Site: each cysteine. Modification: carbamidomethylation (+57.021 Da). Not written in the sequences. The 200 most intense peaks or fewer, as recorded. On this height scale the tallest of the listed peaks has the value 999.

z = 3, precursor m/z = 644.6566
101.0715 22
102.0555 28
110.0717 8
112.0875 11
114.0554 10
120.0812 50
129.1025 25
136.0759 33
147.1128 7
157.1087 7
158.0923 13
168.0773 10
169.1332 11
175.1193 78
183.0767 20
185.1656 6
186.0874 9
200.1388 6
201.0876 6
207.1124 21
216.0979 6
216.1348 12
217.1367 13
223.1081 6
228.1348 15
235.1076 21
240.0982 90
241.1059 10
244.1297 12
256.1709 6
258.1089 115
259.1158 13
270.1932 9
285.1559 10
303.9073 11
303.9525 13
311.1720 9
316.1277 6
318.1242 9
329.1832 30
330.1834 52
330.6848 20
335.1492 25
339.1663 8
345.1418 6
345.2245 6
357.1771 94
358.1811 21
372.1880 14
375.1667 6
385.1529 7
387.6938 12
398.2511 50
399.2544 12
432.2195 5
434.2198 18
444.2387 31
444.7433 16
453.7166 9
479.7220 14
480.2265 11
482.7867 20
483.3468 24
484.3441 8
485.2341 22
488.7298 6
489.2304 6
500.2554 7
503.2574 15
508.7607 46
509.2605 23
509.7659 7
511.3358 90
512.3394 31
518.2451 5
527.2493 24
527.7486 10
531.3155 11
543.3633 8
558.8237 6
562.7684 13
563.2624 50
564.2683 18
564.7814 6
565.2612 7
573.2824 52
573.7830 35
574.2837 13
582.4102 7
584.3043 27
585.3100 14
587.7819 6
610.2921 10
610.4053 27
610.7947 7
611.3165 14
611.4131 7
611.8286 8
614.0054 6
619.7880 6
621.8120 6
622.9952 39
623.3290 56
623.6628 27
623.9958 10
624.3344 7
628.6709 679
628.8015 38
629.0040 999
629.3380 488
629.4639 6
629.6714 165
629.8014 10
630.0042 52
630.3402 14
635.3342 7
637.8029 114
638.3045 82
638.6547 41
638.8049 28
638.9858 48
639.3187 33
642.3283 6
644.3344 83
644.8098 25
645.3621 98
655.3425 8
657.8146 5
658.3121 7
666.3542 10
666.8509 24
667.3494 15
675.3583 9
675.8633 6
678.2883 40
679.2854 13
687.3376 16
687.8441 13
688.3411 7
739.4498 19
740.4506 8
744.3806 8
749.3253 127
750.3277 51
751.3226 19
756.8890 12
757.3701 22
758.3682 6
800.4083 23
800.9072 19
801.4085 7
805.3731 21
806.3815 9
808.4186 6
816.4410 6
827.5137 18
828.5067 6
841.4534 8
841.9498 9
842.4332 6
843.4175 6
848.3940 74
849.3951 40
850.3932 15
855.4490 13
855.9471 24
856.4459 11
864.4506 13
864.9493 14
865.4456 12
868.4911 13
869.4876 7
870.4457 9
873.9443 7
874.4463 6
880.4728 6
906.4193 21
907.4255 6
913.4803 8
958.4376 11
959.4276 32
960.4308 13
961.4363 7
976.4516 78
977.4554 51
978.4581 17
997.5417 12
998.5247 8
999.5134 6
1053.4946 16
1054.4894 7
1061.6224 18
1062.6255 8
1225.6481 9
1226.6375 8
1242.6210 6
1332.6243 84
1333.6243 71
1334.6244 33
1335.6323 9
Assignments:
  175.1193 y1 +R
  345.2245 y3 +AV
  543.3633 y5 +VV
  827.5137 y8 +GQV
  482.7867 y9++ +H
  1061.6224 y10 +P
  531.3155 y10++
  675.3583 y12++ +QC
  756.8890 y13++ +Y
  800.4083 y14++ +S
  873.9443 y15++ +F
  186.0874 b2 +QG
  157.1087 y1-H2O
  666.8509 y12-NH3++
  168.0773 b2-H2O
  316.1277 b3-NH3
  101.0715 a1
  158.0923 a2
  638.6547 p-H2O+++
  110.0717 immonium H
  112.0875 immonium R-NH3
  120.0812 immonium F
  136.0759 immonium Y
  638.9858 p-H2O+++ 13C
  639.3187 p-H2O+++ 13C2
  667.3494 y12-NH3++ 13C
  675.8633 y12++ 13C
  800.9072 y14++ 13C
  801.4085 y14++ 13C2
  874.4463 y15++ 13C
  1062.6255 y10 13C
Best match: QGFSYQCPHGQVVVAVR
Certainty: 90%
Formula: C85H130N26O24S
Monoisotopic mass: 1930.9472 Da
Precursor error: +0.4 ppm
Intensity explained: 9%
Backbone bonds with an ion: 10 of 16
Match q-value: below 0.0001
Protein: Dermatopontin (Dpt, Q9QZZ6)
Position in protein: 44-60
Protein's organism: Mus musculus
Observed mass: 1930.948 Da
Order not fixed by the main ion series: Q1-G2, Q6-C7, G10-V12, A15-V16

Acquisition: organism=Mus musculus. The digesting enzyme was trypsin. The measurements used Q Exactive HF-X as the mass spectrometer and HCD for fragmentation.